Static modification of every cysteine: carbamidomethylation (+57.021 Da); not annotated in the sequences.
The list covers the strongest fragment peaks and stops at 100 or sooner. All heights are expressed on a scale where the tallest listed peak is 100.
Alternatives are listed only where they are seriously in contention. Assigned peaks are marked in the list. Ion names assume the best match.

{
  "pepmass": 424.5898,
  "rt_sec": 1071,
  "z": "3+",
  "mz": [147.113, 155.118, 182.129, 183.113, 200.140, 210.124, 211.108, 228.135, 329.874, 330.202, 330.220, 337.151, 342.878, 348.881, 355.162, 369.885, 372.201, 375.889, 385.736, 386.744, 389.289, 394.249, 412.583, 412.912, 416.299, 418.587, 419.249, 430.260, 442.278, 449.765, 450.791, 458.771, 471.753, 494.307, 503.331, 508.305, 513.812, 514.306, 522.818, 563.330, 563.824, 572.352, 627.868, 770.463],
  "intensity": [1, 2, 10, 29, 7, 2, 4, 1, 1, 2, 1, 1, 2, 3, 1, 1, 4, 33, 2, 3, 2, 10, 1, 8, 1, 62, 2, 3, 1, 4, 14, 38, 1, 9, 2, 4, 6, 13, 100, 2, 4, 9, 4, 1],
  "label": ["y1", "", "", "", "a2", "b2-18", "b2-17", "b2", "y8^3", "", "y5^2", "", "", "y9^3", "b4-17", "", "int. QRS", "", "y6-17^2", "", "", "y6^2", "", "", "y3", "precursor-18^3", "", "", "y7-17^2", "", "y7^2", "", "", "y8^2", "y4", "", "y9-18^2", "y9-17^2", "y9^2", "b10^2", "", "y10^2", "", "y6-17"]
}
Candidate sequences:
  QVGSIQRSIRK, probability 0.99
Molecular formula: C53H98N20O16
Calculated mass: 1270.7470 Da
Share of listed intensity explained: 63%
Species: Homo sapiens
Neutral mass: 1270.748 Da
Stretches of unproven order: I9-R10

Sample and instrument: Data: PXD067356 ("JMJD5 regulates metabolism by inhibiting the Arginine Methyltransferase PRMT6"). Organisms in this study: Homo sapiens and Mus musculus. PAC digest on HILIC beads (KingFisher) with trypsin; nanoLC on 25 cm Aurora C18 column, 70 min gradient; Orbitrap Fusion Lumos, DIA mode (45 windows). Conditions of this sample: genotype: JMJD5 catalytically dead mutant. Enzyme used for proteolysis: trypsin. How were the spectra acquired? On Orbitrap Fusion Lumos, using HCD.